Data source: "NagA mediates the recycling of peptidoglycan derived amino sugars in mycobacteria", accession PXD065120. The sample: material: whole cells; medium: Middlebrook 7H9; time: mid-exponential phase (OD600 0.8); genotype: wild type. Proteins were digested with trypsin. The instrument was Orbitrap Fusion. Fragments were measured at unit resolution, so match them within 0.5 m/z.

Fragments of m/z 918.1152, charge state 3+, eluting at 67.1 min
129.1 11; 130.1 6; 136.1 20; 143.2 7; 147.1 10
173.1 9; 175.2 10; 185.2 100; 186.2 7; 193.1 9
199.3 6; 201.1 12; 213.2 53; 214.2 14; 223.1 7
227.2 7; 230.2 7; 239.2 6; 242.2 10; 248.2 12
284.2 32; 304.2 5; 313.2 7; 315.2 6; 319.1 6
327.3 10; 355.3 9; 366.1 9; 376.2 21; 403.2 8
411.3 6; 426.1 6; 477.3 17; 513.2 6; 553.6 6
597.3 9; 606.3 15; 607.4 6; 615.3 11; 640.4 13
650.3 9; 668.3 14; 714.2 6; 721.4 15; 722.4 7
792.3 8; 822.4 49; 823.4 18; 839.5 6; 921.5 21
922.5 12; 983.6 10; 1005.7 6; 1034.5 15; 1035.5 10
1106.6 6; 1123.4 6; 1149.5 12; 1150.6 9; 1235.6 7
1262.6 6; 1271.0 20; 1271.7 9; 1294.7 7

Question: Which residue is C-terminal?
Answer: Lysine, i.e. K.

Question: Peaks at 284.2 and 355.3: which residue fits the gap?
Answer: They sit 71.1 apart, and that matches alanine (A) (residue mass 71.0).

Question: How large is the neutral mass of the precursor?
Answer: 2751.324 Da. Working: subtract the proton mass 1.00728 from the m/z, then multiply by 3.

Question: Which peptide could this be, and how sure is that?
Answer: IVAAATESHPAFSASYDLVTDETGATK (prob. 99%)

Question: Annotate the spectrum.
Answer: 147.1 -> y(1), 248.2 -> y(2), 319.1 -> y(3), 376.2 -> y(4), 477.3 -> y(5), 239.2 -> y(5)++, 606.3 -> y(6), 721.4 -> y(7), 822.4 -> y(8), 921.5 -> y(9), 1034.5 -> y(10), 1149.5 -> y(11), 1005.7 -> y(19)++, 1271.0 -> y(25)++, 213.2 -> b(2), 284.2 -> b(3), 355.3 -> b(4), 426.1 -> b(5), 129.1 -> y(1)-H2O, 230.2 -> y(2)-H2O, 668.3 -> b(14)-H2O++, 185.2 -> a(2), 136.1 -> imm(Y), 607.4 -> y(6) M+1, 722.4 -> y(7) M+1, 823.4 -> y(8) M+1, 922.5 -> y(9) M+1, 1035.5 -> y(10) M+1, 1150.6 -> y(11) M+1

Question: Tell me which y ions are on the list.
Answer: y1, y2, y3, y4, y5, y6, y7, y8, y9, y10, y11, y19 and y25.

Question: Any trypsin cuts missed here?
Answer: None were missed.

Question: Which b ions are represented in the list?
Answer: b2, b3, b4 and b5.

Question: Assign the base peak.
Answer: m/z 185.2 is identified as a(2), representing the first 2 residues (IV), charge 1+, minus CO.